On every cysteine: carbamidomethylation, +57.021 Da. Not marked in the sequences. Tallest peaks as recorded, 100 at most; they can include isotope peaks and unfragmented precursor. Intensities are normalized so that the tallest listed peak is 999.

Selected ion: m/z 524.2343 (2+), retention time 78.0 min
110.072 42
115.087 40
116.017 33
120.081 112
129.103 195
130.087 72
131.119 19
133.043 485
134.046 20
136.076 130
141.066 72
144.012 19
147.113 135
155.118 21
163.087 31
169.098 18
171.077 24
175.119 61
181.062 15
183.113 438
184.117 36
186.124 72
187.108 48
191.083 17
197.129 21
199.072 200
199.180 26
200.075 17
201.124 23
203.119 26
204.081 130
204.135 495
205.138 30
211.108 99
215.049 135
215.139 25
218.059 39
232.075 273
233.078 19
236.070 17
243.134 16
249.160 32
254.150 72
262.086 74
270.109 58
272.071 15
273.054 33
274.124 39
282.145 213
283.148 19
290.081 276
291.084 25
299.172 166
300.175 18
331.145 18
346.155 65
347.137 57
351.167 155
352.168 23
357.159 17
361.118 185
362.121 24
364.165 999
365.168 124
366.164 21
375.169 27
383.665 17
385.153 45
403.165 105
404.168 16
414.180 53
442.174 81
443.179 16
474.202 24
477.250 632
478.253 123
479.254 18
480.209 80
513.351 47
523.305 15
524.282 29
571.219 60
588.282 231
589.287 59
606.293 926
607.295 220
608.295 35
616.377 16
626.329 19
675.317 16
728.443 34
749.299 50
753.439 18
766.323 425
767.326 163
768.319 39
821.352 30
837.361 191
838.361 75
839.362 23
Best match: (pyro)-QVACEICGK - 99%
PTMs: cyclisation to pyroglutamate on the N-terminus
Elemental formula: C42H70N12O15S2
Mass error: +1.5 ppm
Cleavages seen: 7 of 8
Protein match: POZ-, AT hook-, and zinc finger-containing protein 1 (PATZ1, Q9HBE1)
Location: 354-362
Taxon: Homo sapiens
Measured neutral mass: 1046.454 Da
Order not shown by the fragments: Q1-V2
Labelled peaks: 129.103 -> y1-H2O, 130.087 -> y1-NH3, 133.043 -> Imm-C(cam), 134.046 -> Imm-C(cam)+i, 147.113 -> y1, 183.113 -> a2, 184.117 -> a2+i, 186.124 -> y2-H2O, 187.108 -> y2-NH3, 204.081 -> AC-CO internal, 204.135 -> y2, 205.138 -> y2+i, 211.108 -> b2, 215.139 -> EI-CO internal, 218.059 -> CG internal, 232.075 -> AC internal, 233.078 -> AC internal+i, 243.134 -> EI internal, 254.150 -> a3, 262.086 -> CE-CO internal, 272.071 -> CE-H2O internal, 274.124 -> IC internal, 282.145 -> b3, 283.148 -> b3+i, 290.081 -> CE internal, 291.084 -> CE internal+i, 331.145 -> VAC internal, 346.155 -> y3-H2O, 347.137 -> y3-NH3, 361.118 -> ACE internal, 362.121 -> ACE internal+i, 364.165 -> y3, 365.168 -> y3+i, 383.665 -> y6(2+), 385.153 -> CEI-H2O internal, 403.165 -> CEI internal, 404.168 -> CEI internal+i, 414.180 -> a4, 442.174 -> b4, 443.179 -> b4+i, 474.202 -> ACEI internal, 477.250 -> y4, 478.253 -> y4+i, 479.254 -> y4+2i, 571.219 -> b5, 588.282 -> y5-H2O, 589.287 -> y5-H2O+i, 606.293 -> y5, 607.295 -> y5+i, 608.295 -> y5+2i, 749.299 -> y6-NH3, 766.323 -> y6, 767.326 -> y6+i, 837.361 -> y7, 838.361 -> y7+i, 839.362 -> y7+2i

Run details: Sample species: Homo sapiens. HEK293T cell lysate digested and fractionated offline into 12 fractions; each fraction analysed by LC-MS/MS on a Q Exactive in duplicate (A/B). Conditions of this sample: strain: HEK293T; material: cells; method: Q Exactive, data-dependent MS/MS. Protease for the digest: trypsin. The spectra were recorded with HCD fragmentation.